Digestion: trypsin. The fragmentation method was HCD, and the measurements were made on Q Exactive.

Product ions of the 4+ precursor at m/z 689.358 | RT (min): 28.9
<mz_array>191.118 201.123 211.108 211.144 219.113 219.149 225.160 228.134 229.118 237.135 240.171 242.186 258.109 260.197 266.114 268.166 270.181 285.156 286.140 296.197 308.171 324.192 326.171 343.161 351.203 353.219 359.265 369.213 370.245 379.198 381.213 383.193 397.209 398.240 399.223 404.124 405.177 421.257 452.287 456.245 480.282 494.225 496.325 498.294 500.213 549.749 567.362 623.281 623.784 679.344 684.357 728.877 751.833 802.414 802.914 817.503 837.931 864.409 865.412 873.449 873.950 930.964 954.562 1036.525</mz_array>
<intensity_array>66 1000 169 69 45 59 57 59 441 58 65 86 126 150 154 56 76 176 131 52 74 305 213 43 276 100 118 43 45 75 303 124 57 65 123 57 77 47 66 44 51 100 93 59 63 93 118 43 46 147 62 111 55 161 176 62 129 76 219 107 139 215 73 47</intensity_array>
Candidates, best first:
#1 EVLGVEGPIDAAFVC[Carbamidomethyl]QDHHIAHVIK, probability 99%
Elemental formula: C123H192N34O36S; Explained intensity: 73%; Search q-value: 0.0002; Measured neutral mass: 2753.403 Da; Residues whose order the peaks leave open: E1-V2, L3-G4, E6-G7, P8-I9, C15-D17, H19-I20, I24-K25
Labelled peaks: y2 260.197; y3 359.265; y4 496.325; y5 567.362; y7 817.503; y8 954.562; y11++ 679.344; y12++ 728.877; y13++ 802.414; y14++ 837.931; y15++ 873.449; y16++ 930.964; b2 229.118; b4 399.223; b5 498.294; b7 684.357; y2-H2O 242.186; b2-H2O 211.108; b3-H2O 324.192; b4-H2O 381.213; b5-H2O 480.282; a2 201.123; internal AF-CO 191.118; internal PI 211.144; internal AF 219.113; internal HV 237.135; internal DAA 258.109; internal GPI 268.166; internal VLG 270.181; internal GVE 286.140; internal AHV 308.171; internal PID 326.171; internal GVEG 343.161; internal VEGP 383.193; internal EGPI 397.209; internal C[Carbamidomethyl]QD 404.124; internal DAAF 405.177; internal IAHV 421.257; y13++ isotope 802.914; y15++ isotope 873.950